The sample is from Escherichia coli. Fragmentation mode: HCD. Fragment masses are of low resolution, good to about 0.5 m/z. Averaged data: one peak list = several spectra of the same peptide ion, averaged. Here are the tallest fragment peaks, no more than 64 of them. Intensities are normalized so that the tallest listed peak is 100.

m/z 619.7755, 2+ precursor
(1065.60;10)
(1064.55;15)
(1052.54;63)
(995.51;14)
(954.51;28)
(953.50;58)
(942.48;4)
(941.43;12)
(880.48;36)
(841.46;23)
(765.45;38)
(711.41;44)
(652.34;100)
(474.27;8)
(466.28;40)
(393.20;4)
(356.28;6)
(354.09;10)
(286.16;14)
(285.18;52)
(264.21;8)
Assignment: GEGDDIWYQR [99%]
Calculated mass: 1237.5364 Da
Explained intensity: 64%
Backbone bonds with an ion: 7 of 9
Protein match: RecBCD enzyme subunit RecC (recC, P07648)
Order not shown by the fragments: G1-E2, Y8-Q9
Assigned peaks:
* 466.28 = y3 +YQR
* 652.34 = y4 +W
* 765.45 = y5 +I
* 880.48 = y6 +D
* 995.51 = y7 +D
* 1052.54 = y8 +G
* 474.27 = b5
* 1064.55 = b9
* 285.18 = y2-18
* 1065.60 = b9 isotope